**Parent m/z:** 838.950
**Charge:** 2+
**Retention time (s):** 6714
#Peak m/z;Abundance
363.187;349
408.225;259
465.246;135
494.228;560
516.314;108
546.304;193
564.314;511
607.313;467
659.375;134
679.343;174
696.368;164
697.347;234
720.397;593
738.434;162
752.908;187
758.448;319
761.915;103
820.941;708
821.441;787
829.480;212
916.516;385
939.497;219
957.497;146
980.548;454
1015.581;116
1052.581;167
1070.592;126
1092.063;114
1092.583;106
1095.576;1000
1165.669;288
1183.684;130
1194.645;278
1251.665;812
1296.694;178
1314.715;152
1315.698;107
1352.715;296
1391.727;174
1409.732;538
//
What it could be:
- GPLGTGVDFILLMSEK - almost certain
Modified residues: none
Elemental formula: C76H125N17O23S
Calculated monoisotopic mass: 1675.8855 Da
Share of listed intensity explained: 72%
Cleavages seen: 11 of 15
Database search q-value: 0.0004
Neutral mass: 1675.885 Da
What each peak is: 1095.576: y9, 1251.665: y11, 720.397: y6, 494.228: y4, 1409.732: y13, 564.314: b7-H2O, 607.313: y5, 980.548: y8, 363.187: y3, 1352.715: y12, 1165.669: b12-H2O, 1194.645: y10, 408.225: b5-H2O, 697.347: b8, 939.497: b10-H2O, 752.908: y14-H2O++, 1296.694: b13-H2O, 1391.727: y13-H2O, 679.343: b8-H2O, 1052.581: b11-H2O, 696.368: y13-H2O++, 1314.715: b13, 957.497: b10, 465.246: b6-H2O, 1183.684: b12, 1070.592: b11, 761.915: y14++

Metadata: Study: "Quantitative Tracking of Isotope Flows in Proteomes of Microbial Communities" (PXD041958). Sample details: organism: acid mine drainage microbial community; material: biofilm; time: time point 0; setting: laboratory bioreactor, 40 °C, aerobic. Proteins were cut into peptides with trypsin. Spectra were recorded on LTQ Orbitrap Velos using CID fragmentation.